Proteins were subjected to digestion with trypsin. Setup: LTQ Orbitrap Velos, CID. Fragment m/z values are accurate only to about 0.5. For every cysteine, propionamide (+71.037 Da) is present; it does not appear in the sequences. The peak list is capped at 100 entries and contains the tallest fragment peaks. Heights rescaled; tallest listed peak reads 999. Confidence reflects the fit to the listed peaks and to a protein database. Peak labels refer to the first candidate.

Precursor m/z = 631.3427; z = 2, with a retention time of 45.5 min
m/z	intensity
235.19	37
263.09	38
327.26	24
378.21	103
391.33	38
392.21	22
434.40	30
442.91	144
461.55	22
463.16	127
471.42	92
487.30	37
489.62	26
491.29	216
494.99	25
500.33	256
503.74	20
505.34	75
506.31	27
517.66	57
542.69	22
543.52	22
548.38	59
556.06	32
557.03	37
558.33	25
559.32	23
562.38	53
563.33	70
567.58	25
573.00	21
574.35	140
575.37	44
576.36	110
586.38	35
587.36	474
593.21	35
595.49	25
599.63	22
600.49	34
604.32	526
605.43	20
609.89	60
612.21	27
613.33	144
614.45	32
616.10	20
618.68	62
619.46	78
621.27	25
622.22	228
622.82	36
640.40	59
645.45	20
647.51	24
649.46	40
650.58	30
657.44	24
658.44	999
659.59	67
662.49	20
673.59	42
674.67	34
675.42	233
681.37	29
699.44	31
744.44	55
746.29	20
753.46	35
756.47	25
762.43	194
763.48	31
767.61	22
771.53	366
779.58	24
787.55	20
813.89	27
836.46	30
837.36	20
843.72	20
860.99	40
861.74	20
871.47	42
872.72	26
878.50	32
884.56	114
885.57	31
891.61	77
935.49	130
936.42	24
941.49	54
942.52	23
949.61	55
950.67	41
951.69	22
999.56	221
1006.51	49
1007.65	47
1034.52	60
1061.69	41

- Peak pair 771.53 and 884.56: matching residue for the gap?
  The gap is 113.03, which matches leucine or isoleucine (L/I), residue mass 113.08.

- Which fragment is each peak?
  500.33: y4
587.36: y5 +S
658.44: y6 +A
771.53: y7 +I
884.56: y8 +L
442.91: y8 2+
999.56: y9 +D
263.09: b2 +YV
378.21: b3 +D
491.29: b4 +L
604.32: b5 +I
675.42: b6 +A
762.43: b7 +S
640.40: y6-H2O
753.46: y7-H2O
586.38: b5-H2O
657.44: b6-H2O
744.44: b7-H2O
235.19: a2
463.16: a4
576.36: a5
622.22: p-H2O 2+
605.43: b5 isotope
659.59: y6 isotope
763.48: b7 isotope
885.57: y8 isotope

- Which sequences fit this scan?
  YVDLIASPEVR (almost certain, 99%)

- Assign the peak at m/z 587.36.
  Assignment for m/z 587.36: y5, i.e. the last 5 residues (SPEVR), charge 1+.

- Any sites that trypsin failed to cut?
  There are none.